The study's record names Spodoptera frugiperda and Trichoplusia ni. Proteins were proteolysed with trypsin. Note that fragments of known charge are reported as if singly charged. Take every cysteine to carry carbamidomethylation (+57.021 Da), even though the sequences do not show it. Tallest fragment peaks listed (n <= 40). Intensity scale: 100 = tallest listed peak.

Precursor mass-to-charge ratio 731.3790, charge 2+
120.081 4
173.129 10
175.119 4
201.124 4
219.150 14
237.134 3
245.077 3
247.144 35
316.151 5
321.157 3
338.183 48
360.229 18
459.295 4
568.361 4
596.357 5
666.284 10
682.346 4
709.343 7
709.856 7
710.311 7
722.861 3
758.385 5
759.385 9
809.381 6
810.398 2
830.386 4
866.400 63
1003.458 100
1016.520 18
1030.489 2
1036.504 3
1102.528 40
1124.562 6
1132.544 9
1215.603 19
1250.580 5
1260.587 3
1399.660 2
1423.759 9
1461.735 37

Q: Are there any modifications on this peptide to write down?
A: No, nothing to report.

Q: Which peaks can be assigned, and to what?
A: 175.119 y1 +R, 338.183 y2 +Y, 710.311 y5 +QED, 809.381 y6 +V, 866.400 y7 +G, 1003.458 y8 +H, 1102.528 y9 +V, 1215.603 y10 +I, 247.144 b2 +VF, 360.229 b3 +I, 459.295 b4 +V, 596.357 b5 +H, 321.157 y2-NH3, 219.150 a2, 568.361 a5, 722.861 prec-NH3(2+), 237.134 int VH, 245.077 int ED, 120.081 immonium F

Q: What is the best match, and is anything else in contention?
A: VFIVHGVQEDYR (confidence 0.99)

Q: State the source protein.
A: Ribosomal RNA-processing protein 42 (LOC113496362, A0A7E5VSS3, Trichoplusia ni), residues 12 to 23.